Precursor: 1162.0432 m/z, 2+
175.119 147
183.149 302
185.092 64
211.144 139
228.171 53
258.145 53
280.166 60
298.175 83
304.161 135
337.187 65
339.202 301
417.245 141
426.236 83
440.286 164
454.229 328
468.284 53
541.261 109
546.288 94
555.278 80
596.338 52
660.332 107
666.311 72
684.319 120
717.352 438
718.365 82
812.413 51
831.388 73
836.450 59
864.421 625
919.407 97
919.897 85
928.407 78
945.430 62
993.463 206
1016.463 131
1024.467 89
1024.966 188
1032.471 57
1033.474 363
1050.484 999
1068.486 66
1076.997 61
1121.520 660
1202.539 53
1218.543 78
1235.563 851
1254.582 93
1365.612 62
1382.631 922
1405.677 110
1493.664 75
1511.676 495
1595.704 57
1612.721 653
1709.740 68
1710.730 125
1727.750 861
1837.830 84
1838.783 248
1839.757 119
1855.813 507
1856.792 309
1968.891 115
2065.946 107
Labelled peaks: y1 = 175.119 | y2 = 304.161 | y3 = 417.245 | y4 = 546.288 | y5 = 660.332 | y6 = 717.352 | y7 = 864.421 | y8 = 993.463 | y9 = 1050.484 | y10 = 1121.520 | y11 = 1235.563 | y12 = 1382.631 | y13 = 1511.676 | y14 = 1612.721 | y15 = 1727.750 | y16 = 1855.813 | y16++ = 928.407 | y17 = 1968.891 | y18 = 2065.946 | y18++ = 1033.474 | y19++ = 1076.997 | b3 = 258.145 | b5 = 468.284 | b6 = 596.338 | b8 = 812.413 | y9-H2O = 1032.471 | y11-NH3 = 1218.543 | y12-NH3 = 1365.612 | y13-H2O = 1493.664 | y14-NH3 = 1595.704 | y15-H2O = 1709.740 | y15-NH3 = 1710.730 | y16-NH3 = 1838.783 | y16-H2O++ = 919.407 | y16-NH3++ = 919.897 | y18-H2O++ = 1024.467 | y18-NH3++ = 1024.966 | y19-NH3++ = 1068.486 | b4-H2O = 337.187 | a5 = 440.286 | int(PI-CO) = 183.149 | int(SP) = 185.092 | int(PI) = 211.144 | int(LSP-H2O) = 280.166 | int(LSP) = 298.175 | int(PIQ) = 339.202 | int(SPIQ) = 426.236 | int(PIQD) = 454.229 | int(PIQDT) = 555.278 | int(PIQDTE) = 684.319
Putative peptide: GLSPIQDTEFNAGEFGNEIER, probability 99%
Mods: none
Chemical formula: C100H151N27O37
Precursor error: -2.0 ppm
Matched intensity: 89%
Bond coverage: 19 of 20
Measured neutral mass: 2322.072 Da
Stretches of unproven order: G1-L2

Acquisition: Sample species: Segatella baroniae B14. Conditions of this sample: strain: B14; material: cells; medium: M2-B. Digestion: trypsin. Spectra were acquired by HCD fragmentation; the instrument was Q Exactive HF.